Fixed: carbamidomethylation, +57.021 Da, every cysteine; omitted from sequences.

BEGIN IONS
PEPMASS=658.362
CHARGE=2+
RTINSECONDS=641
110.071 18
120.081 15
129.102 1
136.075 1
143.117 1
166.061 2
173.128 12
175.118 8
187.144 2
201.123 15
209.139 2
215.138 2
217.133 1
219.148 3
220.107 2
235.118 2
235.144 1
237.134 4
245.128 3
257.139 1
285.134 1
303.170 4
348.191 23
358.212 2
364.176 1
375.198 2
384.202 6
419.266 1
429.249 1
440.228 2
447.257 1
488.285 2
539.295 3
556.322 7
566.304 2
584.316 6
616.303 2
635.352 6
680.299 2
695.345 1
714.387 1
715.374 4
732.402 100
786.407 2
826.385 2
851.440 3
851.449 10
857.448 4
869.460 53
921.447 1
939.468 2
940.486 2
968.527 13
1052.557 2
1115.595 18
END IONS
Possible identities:
1. SLFVHPFLAER (confident)
Mods: none
Formula: C63H94N16O15
Share of listed intensity explained: 87%
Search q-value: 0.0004
Order not fixed by the main ion series: S1-L2, A9-E10
Fragment assignments:
110.07 imm. H
120.08 imm. F
173.13 a2
175.12 y1
201.12 b2
209.14 internal-VH-CO
217.13 internal-PF-CO
235.12 internal-HP
237.13 internal-VH
245.13 internal-PF
348.19 b3
358.21 internal-PFL
375.20 y3
384.20 internal-FVH
419.27 a4
429.25 b4-H2O
447.26 b4
488.29 y4
556.32 a5
566.30 b5-H2O
584.32 b5
635.35 y5
714.39 y6-H2O
715.37 y6-NH3
732.40 y6
851.45 y7-H2O
869.46 y7
968.53 y8
1115.60 y9

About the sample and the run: Digestion enzyme: trypsin. Data were collected on Orbitrap Fusion Lumos.